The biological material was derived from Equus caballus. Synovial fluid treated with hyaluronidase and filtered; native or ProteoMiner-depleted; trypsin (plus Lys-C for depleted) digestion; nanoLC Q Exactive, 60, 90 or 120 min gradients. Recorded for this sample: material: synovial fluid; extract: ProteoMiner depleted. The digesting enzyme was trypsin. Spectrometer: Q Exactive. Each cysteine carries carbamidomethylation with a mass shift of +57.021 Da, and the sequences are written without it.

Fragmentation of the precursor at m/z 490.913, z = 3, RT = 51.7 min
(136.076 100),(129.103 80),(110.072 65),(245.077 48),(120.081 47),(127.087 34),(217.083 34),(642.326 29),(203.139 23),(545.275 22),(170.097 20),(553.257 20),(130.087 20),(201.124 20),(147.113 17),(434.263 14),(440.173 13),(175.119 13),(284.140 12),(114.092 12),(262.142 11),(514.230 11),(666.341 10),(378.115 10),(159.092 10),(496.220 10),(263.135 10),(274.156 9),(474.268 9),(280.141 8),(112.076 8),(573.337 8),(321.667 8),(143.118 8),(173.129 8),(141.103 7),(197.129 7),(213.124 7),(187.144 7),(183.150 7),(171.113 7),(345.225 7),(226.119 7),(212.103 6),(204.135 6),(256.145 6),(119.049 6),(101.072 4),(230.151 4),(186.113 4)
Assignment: AAHCLLYPPWDK (confident)
Formula: C69H99N17O17S | Cleavages seen: 8 of 11 | Measured neutral mass: 1469.717 Da | Cleavage: one end was not made by the enzyme | Residues whose order the peaks leave open: A1-H3, P9-W10
Ions assigned:
m/z 110.072: imm. H
m/z 129.103: y1-18
m/z 130.087: y1-17
m/z 136.076: imm. Y
m/z 147.113: y1
m/z 159.092: imm. W
m/z 262.142: y2
m/z 280.141: b3
m/z 321.667: y5^2
m/z 440.173: b4
m/z 496.220: internal PPWD
m/z 545.275: y4
m/z 553.257: b5
m/z 642.326: y5
m/z 666.341: b6